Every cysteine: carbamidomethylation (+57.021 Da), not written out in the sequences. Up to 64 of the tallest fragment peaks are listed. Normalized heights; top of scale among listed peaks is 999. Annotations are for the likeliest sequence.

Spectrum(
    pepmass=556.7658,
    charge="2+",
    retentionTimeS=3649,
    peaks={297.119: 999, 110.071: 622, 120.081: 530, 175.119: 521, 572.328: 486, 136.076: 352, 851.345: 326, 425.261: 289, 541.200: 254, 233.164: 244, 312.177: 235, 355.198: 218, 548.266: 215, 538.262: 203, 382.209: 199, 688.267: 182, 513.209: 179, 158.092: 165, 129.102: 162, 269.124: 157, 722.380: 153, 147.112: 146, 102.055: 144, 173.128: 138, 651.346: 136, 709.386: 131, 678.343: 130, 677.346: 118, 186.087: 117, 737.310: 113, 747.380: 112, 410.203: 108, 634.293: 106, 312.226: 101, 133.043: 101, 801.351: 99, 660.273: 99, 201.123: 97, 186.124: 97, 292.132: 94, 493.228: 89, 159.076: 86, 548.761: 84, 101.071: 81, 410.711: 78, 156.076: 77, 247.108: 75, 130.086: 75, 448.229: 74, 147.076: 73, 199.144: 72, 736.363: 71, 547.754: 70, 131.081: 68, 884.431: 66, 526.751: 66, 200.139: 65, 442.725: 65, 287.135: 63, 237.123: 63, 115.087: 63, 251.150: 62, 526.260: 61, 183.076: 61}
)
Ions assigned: 175.119 -> y1 +R | 312.177 -> y2 +H | 425.261 -> y3 +I | 572.328 -> y4 +F | 709.386 -> y5 +H | 355.198 -> y5++ | 541.200 -> b4 | 688.267 -> b5 +F | 801.351 -> b6 +I | 158.092 -> y1-NH3 | 410.711 -> y6-H2O++ | 247.108 -> a2 | 513.209 -> a4 | 660.273 -> a5 | 547.754 -> p-H2O++ | 251.150 -> int. IH | 101.071 -> imm(Q) | 102.055 -> imm(E) | 110.071 -> imm(H) | 120.081 -> imm(F) | 136.076 -> imm(Y)
Rank 1: [Gln->pyro-Glu]-QYEHFIHR 99%
Mods: cyclisation to pyroglutamate on the N-terminus
Theoretical neutral mass: 1111.5199 Da
Matched intensity: 46%
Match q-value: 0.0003
Order taken from the database: Q1-E3

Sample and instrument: Enzyme used for proteolysis: trypsin. Spectra were acquired by HCD fragmentation.